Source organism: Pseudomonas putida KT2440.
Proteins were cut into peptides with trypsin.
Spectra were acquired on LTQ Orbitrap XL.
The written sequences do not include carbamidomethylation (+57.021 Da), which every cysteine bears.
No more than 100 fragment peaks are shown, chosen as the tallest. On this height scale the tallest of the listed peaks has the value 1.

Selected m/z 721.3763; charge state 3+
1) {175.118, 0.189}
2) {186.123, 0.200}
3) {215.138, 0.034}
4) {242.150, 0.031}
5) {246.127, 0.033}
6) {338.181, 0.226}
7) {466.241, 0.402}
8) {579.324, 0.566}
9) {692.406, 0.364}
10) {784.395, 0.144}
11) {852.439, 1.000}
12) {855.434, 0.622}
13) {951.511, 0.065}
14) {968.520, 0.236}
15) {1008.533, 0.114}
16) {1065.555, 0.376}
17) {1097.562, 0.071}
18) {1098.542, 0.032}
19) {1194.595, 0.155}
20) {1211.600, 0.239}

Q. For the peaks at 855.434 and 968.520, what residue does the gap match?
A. Here the gap is 113.086, a match for leucine or isoleucine (L/I) with its residue mass of 113.084.

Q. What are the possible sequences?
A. FLSHVEAALEGGVCLLQYR
Probability: 90%

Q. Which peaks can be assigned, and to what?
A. 852.439 -> y6+, 855.434 -> b8+, 579.324 -> y4+, 466.241 -> y3+, 1065.555 -> y9+, 692.406 -> y5+, 1211.600 -> b12+, 968.520 -> b9+, 338.181 -> y2+, 175.118 -> y1+, 1194.595 -> y10+, 784.395 -> b7+, 1008.533 -> y8+, 1097.562 -> b10+, 951.511 -> y7+, 242.150 -> LQ internal

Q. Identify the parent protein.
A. Thiamine-phosphate synthase (thiE, Q88DP1), residues 19 to 37.